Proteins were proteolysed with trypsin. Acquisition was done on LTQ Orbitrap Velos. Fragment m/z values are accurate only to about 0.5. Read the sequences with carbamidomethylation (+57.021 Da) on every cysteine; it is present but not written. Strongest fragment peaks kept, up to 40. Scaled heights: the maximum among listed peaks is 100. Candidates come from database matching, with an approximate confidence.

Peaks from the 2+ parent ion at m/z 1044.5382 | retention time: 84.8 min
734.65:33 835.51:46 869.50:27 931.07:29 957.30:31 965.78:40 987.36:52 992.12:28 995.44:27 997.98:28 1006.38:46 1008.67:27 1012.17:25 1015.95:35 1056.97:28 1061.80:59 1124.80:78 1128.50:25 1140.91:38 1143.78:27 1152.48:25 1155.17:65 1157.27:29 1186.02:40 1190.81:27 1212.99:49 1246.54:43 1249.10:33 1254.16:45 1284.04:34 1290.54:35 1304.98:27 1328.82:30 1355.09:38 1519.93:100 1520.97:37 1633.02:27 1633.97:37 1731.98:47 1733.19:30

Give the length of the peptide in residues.
It contains 18 residues.

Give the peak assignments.
y6 734.65
y7 835.51
y17(2+) 987.36
y9 1061.80
b10 1140.91
y10 1190.81
b11 1254.16
y11 1304.98
b12 1355.09
y13 1519.93
y13 M+1 1520.97
y14 1633.02
y15 1731.98

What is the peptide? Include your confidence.
DKIVISQNELLTDDDELK
Assignment confidence: 99%

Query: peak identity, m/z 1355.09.
That peak, m/z 1355.09, is b12: the first 12 residues (DKIVISQNELLT), charge 1+.

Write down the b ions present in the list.
b10, b11 and b12.

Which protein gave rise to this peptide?
Mucin-6 (MUC6, F1NBL0), residues 416 to 433; the same sequence is also encoded elsewhere (other genes: 2).